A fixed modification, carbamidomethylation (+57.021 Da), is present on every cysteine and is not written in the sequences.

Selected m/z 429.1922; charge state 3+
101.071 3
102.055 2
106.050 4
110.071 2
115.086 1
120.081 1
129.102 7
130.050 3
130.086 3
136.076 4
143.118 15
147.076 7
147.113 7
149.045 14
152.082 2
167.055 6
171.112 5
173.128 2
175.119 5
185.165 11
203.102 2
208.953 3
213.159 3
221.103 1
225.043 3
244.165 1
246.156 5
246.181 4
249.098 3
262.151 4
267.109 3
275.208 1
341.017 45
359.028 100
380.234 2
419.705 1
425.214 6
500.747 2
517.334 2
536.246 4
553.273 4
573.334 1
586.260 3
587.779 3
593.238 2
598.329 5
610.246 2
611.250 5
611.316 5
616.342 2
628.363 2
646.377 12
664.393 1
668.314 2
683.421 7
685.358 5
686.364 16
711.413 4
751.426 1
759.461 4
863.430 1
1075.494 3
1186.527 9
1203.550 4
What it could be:
* EHVYGM[Oxidation]QYSR	0.90
Calculated mass: 1284.5557 Da
Error: -0.7 ppm
Backbone bonds with an ion: 6 of 9
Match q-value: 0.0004
Precursor neutral mass: 1284.555 Da
Order not fixed by the main ion series: E1-H2, V3-G5
Assigned peaks:
425.214 y3+
175.119 y1+
262.151 y2+
136.076 Y immonium
553.273 y4+
536.246 y4-NH3+
586.260 b5+
249.098 b2-H2O+
267.109 b2+
101.071 Q immonium
110.071 H immonium
102.055 a1+

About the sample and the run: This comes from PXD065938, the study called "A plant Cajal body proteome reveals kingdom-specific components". The sample is from Nicotiana benthamiana. Sample conditions: material: leaf nuclear fractions and isolated Cajal bodies; extract: fluorescence-activated sorted nuclei and particles, crosslink reversed; method: label-free, Orbitrap Exploris 480, top20 HCD; pooled peak list. Proteolytic enzyme: trypsin. The peak lists were processed by MaxQuant, which moves fragments of known charge to their 1+ m/z.